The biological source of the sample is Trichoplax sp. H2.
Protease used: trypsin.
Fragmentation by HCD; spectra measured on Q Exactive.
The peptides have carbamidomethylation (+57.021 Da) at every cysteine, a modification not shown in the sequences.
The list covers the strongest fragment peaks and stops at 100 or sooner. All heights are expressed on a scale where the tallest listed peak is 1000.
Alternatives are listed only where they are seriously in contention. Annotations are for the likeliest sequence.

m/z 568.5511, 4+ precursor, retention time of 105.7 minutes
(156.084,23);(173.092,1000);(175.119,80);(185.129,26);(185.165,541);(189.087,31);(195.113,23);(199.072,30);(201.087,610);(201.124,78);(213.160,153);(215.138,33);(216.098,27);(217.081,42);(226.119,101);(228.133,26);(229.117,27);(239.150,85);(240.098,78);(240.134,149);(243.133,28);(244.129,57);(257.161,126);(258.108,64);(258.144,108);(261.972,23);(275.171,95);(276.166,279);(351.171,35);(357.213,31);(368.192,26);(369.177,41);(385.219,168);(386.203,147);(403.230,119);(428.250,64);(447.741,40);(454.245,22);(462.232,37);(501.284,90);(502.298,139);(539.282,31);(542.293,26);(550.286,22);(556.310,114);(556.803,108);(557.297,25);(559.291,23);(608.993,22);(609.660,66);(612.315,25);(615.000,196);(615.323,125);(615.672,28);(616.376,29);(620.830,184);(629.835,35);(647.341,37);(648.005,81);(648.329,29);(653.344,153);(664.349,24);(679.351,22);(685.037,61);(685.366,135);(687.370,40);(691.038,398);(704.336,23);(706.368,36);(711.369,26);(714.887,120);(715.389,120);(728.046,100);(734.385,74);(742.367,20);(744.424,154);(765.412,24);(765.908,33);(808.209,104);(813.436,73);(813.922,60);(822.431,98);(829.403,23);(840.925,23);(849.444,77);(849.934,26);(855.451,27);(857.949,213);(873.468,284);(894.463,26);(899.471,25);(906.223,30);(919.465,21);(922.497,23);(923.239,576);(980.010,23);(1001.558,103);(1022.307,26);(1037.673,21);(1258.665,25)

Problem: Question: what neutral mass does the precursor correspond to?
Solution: 2270.175 Da, found by subtracting 1.00728 from the m/z and multiplying the difference by 4.

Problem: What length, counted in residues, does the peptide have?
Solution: Peptide length = 20 residues.

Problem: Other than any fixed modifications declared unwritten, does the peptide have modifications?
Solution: No modification to report.

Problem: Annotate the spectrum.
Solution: y(2) (275.171), y(3) (403.230), y(4) (502.298), y(6) (744.424), y(7) (873.468), y(8) (1001.558), y(8)²⁺ (501.284), y(10) (1258.665), y(10)²⁺ (629.835), y(12)²⁺ (714.887), y(13)²⁺ (765.412), y(14)²⁺ (822.431), y(15)²⁺ (857.949), y(16)³⁺ (615.000), y(17)³⁺ (653.344), y(18)³⁺ (691.038), b(2) (201.087), b(5) (557.297), b(7) (742.367), y(2)-H2O (257.161), y(2)-NH3 (258.144), y(3)-H2O (385.219), y(3)-NH3 (386.203), y(7)-H2O (855.451), y(9)-H2O²⁺ (556.310), y(9)-NH3²⁺ (556.803), y(10)-H2O²⁺ (620.830), y(12)-NH3²⁺ (706.368), y(14)-NH3²⁺ (813.922), y(15)-NH3²⁺ (849.444), b(5)-H2O (539.282), a(2) (173.092), internal LV-CO (185.165), internal LD-CO (201.124), internal LV (213.160), internal EL-CO (215.138), internal NT (216.098), internal VQ (228.133), internal LD (229.117), internal EQ-H2O (240.098), internal EL (243.133), internal DK (244.129), internal EQ (258.108), internal LDK (357.213), internal LDKA (428.250), y(12)²⁺ isotope (715.389), y(13)²⁺ isotope (765.908)

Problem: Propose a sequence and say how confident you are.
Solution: AELDKANTGIEQKEELVQQK (almost certain, 99%)